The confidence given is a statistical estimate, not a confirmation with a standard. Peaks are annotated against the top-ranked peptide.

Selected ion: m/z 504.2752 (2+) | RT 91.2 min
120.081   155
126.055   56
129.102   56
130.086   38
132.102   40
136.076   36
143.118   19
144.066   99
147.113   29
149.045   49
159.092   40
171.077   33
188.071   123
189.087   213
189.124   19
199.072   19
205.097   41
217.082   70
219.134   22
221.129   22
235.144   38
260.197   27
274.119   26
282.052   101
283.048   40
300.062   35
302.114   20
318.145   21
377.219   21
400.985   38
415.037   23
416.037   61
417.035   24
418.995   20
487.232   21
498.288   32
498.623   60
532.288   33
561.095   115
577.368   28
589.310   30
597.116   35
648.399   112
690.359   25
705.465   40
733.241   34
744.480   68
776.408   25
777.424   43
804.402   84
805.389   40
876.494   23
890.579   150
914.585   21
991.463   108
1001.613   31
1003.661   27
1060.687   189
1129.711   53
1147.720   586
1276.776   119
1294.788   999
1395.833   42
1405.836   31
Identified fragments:
- imm. W, 159.092
- y1, 205.097
- b3, 318.145
- b6, 690.359
- y6, 777.424
- y7, 876.494
Candidate sequences:
  MVSLMKLW (probable)
PTMs: none
Explained intensity: 4%
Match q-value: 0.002
Protein match: Protein WFDC11 (WFDC11, Q8NEX6)
Precursor neutral mass: 1006.536 Da
Order not shown by the fragments: L4-K6

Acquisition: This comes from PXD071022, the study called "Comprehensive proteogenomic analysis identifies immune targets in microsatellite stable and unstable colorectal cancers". Source species: Homo sapiens. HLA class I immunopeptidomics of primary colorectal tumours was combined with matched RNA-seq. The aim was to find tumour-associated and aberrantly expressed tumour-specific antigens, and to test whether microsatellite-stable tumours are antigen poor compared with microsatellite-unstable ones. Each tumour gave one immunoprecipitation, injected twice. Keep in mind that nobody digested this sample with a protease before measuring it. MS used: Orbitrap Ascend.